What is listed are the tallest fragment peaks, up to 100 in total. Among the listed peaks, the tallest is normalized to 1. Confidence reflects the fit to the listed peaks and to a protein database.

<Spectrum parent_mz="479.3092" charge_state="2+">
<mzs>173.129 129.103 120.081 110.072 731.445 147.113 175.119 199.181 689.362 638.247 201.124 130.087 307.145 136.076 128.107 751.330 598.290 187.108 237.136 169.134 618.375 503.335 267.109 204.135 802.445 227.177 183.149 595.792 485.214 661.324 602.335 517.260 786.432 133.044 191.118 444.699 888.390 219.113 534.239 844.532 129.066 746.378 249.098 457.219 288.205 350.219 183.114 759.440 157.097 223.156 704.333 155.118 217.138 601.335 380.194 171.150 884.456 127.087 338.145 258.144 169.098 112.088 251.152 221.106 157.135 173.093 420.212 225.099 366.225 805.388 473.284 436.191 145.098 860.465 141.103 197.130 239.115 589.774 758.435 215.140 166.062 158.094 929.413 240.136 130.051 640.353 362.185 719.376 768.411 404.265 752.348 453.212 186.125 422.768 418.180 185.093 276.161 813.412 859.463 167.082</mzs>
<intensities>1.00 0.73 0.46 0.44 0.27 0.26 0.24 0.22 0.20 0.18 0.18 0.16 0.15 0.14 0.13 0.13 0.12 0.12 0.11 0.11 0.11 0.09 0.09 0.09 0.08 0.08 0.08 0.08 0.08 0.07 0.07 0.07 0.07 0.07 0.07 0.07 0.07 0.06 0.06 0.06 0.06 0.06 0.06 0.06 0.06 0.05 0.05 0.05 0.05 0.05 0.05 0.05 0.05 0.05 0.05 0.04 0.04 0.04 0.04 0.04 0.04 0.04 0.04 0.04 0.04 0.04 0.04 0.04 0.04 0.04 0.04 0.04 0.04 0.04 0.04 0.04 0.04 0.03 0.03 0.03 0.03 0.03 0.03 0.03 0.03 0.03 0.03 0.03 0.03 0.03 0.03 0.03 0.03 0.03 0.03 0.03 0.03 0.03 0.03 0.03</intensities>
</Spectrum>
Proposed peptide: ILLDVKTR
Reliability: 90%
Not ruled out: none close
Elemental formula: C43H80N12O12
Cleavages seen: 5 of 7
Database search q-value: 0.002
Observed mass: 956.604 Da
Matched peaks: 731.445 [y6+], 175.119 [y1+], 199.181 [a2+], 503.335 [y4+], 227.177 [b2+], 844.532 [y7+], 601.335 [y5-NH3+], 112.088 [R-NH3 immonium], 366.225 [y6++], 158.094 [y1-NH3+], 404.265 [y3+], 422.768 [y7++]

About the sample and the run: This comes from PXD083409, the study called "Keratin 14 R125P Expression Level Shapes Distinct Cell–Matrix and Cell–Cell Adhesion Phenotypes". The sample originates from Homo sapiens. Experimental condition: material: integrin adhesion complexes from keratinocytes; time: 72 h culture; extract: DTBP-crosslinked integrin adhesion complex isolation, in-gel trypsin digestion. Proteins were cut into peptides with trypsin. Which instrument? Q Exactive HF.